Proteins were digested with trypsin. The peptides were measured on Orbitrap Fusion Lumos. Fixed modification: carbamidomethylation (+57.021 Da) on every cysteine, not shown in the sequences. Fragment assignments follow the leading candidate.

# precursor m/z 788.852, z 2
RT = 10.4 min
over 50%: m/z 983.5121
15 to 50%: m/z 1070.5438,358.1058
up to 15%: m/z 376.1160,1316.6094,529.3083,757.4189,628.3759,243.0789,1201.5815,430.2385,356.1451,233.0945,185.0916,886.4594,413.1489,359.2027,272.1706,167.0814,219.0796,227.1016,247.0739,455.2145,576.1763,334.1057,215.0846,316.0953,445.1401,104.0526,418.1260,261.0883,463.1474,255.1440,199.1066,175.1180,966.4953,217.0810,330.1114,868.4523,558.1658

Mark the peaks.
175.1180 (y1 +R); 272.1706 (y2 +P); 359.2027 (y3 +S); 430.2385 (y4 +A); 529.3083 (y5 +V); 628.3759 (y6 +V); 757.4189 (y7 +E); 886.4594 (y8 +E); 983.5121 (y9 +P); 1070.5438 (y10 +S); 1201.5815 (y11 +M); 1316.6094 (y12 +D); 261.0883 (b2 +EM); 376.1160 (b3 +D); 255.1440 (y2-NH3); 868.4523 (y8-H2O); 243.0789 (b2-H2O); 358.1058 (b3-H2O); 576.1763 (b5-H2O); 233.0945 (a2); 167.0814 (int(SP-H2O)); 185.0916 (int(SP)); 199.1066 (int(PE-CO)); 219.0796 (int(MS)); 227.1016 (int(PE)); 247.0739 (int(MD)); 316.0953 (int(DMS-H2O)); 334.1057 (int(DMS)); 356.1451 (int(PEE)); 455.2145 (int(PEEV)); 104.0526 (imm(M))

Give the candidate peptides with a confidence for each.
EMDMSPEEVVASPR - 0.99

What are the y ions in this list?
y1, y2, y3, y4, y5, y6, y7, y8, y9, y10, y11 and y12.

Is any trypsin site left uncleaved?
No site was missed.

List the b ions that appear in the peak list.
b2 and b3.